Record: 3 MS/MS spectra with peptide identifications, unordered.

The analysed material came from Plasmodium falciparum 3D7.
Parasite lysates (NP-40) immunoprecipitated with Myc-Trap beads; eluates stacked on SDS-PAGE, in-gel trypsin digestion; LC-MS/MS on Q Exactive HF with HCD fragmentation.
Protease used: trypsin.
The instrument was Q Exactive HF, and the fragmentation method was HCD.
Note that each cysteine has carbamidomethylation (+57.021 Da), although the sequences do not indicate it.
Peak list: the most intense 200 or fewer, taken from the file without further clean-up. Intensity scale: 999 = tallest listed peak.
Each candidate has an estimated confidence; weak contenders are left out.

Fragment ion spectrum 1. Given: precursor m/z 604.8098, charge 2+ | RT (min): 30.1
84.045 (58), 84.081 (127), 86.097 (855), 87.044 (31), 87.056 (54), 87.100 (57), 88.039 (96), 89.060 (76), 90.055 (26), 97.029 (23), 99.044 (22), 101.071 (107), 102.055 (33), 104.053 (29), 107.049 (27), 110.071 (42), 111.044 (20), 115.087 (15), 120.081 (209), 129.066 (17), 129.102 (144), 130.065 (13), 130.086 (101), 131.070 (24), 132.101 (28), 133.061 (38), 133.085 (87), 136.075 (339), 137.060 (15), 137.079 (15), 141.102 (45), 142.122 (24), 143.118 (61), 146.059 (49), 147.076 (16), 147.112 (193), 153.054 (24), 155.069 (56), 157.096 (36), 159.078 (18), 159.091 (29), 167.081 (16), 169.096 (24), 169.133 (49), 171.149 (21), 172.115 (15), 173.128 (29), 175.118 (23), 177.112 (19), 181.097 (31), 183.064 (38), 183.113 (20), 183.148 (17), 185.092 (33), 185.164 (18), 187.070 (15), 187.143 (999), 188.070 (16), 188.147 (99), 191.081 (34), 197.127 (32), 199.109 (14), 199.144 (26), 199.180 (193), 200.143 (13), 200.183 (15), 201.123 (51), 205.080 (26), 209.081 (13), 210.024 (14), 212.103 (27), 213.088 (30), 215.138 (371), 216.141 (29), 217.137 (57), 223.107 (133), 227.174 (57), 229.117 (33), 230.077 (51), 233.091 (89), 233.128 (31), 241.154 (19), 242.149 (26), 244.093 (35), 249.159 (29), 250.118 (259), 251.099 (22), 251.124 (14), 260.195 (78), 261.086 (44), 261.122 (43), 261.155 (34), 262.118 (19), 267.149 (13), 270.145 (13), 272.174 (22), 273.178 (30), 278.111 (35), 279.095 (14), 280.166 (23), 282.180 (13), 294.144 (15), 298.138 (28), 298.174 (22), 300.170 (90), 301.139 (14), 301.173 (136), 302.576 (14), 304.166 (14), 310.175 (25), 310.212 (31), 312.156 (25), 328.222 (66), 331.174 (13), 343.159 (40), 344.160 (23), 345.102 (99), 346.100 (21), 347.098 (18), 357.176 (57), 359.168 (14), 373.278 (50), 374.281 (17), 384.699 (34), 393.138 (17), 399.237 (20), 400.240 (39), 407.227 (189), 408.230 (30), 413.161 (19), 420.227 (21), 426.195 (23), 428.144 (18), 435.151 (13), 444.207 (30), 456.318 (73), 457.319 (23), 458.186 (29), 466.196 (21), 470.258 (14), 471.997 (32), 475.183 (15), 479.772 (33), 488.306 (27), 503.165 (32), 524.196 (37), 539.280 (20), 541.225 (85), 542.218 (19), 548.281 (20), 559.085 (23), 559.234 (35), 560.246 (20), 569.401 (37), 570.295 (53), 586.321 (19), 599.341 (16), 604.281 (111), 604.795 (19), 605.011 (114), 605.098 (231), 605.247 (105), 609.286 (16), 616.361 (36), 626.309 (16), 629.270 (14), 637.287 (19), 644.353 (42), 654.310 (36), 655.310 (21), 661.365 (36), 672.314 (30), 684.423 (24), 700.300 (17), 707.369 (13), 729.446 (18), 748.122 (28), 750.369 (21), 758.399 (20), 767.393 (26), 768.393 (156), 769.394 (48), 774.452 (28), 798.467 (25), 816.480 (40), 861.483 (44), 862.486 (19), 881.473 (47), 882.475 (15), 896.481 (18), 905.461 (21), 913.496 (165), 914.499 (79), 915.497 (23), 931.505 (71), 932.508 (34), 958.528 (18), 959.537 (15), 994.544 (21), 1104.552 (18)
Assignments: y1 (147.112), y2 (260.195), y3 (373.278), y4 (488.306), y5 (616.361), y6 (729.446), y7 (816.480), y8 (931.505), b2 (278.111), b3 (393.138), y1-H2O (129.102), y1-NH3 (130.086), y5-NH3 (599.341), y5-NH3^2 (300.170), y7-H2O (798.467), y8-H2O (913.496), y9-NH3^2 (539.280), b2-NH3 (261.086), a1 (87.056), a2 (250.118), internal IQD (357.176), internal DSIQ (444.207), internal IQDL (470.258), immonium Q-NH3 (84.045), immonium K-NH3 (84.081), immonium L/I (86.097), immonium D (88.039), immonium Q (101.071), immonium Y (136.075), immonium L/I M+1 (87.100), immonium Y M+1 (137.079), a2 M+1 (251.124), y3 M+1 (374.281), y8-H2O M+1 (914.499), y8-H2O M+2 (915.497), y8 M+1 (932.508)
Proposed peptide: NYDSIQDLIK
Reliability: 99%
Other contenders: none in contention

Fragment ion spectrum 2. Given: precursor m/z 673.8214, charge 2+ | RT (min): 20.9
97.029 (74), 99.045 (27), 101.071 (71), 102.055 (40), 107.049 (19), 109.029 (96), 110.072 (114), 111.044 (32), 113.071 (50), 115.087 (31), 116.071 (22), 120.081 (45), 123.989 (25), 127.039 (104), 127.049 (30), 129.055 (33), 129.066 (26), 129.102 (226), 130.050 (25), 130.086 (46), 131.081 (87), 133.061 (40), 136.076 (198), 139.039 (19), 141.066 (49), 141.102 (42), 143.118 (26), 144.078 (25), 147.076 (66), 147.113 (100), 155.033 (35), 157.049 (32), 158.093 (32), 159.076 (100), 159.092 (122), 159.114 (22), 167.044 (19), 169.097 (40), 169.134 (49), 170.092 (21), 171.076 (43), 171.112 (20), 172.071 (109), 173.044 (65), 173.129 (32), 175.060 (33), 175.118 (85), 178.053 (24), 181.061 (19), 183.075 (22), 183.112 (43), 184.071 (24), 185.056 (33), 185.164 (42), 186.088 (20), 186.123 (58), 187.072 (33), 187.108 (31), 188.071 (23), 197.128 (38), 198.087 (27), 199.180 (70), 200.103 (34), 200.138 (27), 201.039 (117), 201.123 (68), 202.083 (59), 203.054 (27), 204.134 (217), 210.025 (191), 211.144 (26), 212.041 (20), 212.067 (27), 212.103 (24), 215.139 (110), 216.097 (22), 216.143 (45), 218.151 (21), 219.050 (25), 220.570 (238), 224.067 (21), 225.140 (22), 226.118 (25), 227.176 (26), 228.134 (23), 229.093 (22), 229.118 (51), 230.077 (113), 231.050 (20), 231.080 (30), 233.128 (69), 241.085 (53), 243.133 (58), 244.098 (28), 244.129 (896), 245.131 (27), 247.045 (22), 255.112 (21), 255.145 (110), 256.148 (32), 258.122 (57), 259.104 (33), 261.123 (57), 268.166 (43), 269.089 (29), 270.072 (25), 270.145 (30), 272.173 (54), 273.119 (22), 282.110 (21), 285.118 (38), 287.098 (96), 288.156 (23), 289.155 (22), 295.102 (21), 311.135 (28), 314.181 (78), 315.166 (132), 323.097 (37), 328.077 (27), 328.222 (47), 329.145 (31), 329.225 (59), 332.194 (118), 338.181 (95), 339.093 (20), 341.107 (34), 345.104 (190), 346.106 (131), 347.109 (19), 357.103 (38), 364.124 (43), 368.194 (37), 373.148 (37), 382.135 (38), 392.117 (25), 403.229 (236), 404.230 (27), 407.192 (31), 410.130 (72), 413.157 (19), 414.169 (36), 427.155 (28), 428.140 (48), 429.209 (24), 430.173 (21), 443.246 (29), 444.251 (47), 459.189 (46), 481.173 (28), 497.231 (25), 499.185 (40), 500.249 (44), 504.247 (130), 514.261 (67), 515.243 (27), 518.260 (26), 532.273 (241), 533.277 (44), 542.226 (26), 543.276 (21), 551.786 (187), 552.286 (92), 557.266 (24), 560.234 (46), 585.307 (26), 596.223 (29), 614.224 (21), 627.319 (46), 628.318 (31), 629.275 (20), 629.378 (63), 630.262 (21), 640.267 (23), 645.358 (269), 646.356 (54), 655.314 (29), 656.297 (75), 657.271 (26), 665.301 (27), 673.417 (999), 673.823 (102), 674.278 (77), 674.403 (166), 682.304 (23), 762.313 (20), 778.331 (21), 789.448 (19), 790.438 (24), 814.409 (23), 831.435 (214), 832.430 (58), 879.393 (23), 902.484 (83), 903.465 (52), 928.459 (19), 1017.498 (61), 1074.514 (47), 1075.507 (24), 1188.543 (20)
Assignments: y1 (147.113), y2 (204.134), y3 (332.194), y4 (403.229), y5 (532.273), y6 (645.358), y7 (831.435), y8 (902.484), y9 (1017.498), y10 (1074.514), b2 (159.076), b3 (273.119), y1-H2O (129.102), y1-NH3 (130.086), y2-H2O (186.123), y2-NH3 (187.108), y3-NH3 (315.166), y5-H2O (514.261), y5-NH3 (515.243), y6-H2O^2 (314.181), y7-NH3 (814.409), y9-H2O^2 (500.249), b2-H2O (141.066), b3-H2O (255.112), b5-H2O (427.155), b5-NH3 (428.140), b6-NH3 (499.185), a2 (131.081), p-NH3^2 (665.301), p^2 (673.823), internal SNG (259.104), internal NGD (287.098), internal EAQ-H2O (311.135), internal EAQ (329.145), internal DAW (373.148), internal GDAW (430.173), immonium Q (101.071), immonium E (102.055), immonium W (159.092), y4 M+1 (404.230), y5 M+1 (533.277), y6 M+1 (646.356), y7 M+1 (832.430)
Proposed peptide: ASNGDAWIEAQGK
Reliability: 99%
Other contenders: none in contention

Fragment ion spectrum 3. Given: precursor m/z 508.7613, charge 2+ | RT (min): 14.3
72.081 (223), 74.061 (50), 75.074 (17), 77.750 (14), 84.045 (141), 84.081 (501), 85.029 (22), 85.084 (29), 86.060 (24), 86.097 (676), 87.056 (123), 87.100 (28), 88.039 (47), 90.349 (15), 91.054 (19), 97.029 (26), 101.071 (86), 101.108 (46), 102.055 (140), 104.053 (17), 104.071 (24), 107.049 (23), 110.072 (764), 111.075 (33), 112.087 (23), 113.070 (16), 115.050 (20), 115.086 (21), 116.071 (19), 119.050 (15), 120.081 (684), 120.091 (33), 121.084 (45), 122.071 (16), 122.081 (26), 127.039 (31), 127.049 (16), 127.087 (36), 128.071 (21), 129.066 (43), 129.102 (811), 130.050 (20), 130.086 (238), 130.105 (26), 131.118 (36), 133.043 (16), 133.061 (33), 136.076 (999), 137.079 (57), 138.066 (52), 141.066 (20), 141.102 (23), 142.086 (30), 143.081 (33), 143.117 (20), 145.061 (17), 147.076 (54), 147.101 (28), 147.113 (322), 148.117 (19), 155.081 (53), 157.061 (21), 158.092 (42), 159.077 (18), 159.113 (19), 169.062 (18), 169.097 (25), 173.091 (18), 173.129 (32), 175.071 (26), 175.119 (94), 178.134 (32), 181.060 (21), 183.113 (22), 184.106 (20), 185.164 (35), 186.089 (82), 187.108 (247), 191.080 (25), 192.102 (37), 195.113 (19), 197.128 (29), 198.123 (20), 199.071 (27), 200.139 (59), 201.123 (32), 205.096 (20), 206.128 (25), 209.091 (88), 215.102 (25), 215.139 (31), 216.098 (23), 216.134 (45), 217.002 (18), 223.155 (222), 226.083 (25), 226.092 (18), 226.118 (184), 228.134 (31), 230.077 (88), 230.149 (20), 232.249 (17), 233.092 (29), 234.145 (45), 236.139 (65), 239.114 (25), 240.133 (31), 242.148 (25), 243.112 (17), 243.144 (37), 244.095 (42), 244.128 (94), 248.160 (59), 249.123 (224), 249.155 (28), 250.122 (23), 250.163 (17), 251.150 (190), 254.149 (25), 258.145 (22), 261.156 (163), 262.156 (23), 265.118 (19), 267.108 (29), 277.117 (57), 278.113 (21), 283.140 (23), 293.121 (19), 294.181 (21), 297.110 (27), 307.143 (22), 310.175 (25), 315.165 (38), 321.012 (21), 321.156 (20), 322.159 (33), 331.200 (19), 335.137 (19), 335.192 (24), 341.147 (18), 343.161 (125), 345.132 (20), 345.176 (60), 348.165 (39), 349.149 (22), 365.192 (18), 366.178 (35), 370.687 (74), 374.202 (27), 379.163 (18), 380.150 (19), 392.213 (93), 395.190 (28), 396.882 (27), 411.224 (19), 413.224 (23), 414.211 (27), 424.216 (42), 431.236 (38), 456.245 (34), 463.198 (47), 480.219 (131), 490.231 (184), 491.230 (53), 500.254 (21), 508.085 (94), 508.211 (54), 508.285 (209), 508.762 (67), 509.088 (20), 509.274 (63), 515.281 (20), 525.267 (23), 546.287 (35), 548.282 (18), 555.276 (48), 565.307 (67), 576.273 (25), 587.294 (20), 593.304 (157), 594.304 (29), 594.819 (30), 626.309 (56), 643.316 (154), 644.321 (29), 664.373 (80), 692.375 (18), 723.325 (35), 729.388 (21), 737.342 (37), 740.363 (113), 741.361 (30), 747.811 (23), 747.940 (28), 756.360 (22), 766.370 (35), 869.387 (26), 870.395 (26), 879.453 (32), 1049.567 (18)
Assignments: y1 (147.113), y2 (261.156), y3 (424.216), y6 (766.370), y7 (879.453), b2 (251.150), b3 (366.178), b4 (480.219), b5 (593.304), b6 (756.360), y1-H2O (129.102), y1-NH3 (130.086), y2-H2O (243.144), y2-NH3 (244.128), b3-H2O (348.165), b4-NH3 (463.198), b5-NH3 (576.273), a2 (223.155), a5 (565.307), p^2 (508.762), internal LDN (343.161), internal LDNL (456.245), immonium K-NH3 (84.081), immonium L/I (86.097), immonium N (87.056), immonium D (88.039), immonium K (101.108), immonium H (110.072), immonium Y (136.076), immonium K-NH3 M+1 (85.084), immonium L/I M+1 (87.100), immonium H M+1 (111.075), y1-H2O M+1 (130.105), immonium Y M+1 (137.079), y1 M+1 (148.117), y2 M+1 (262.156), b5 M+1 (594.304)
Proposed peptide: HLDNLYNK
Reliability: 99%
Other contenders: none in contention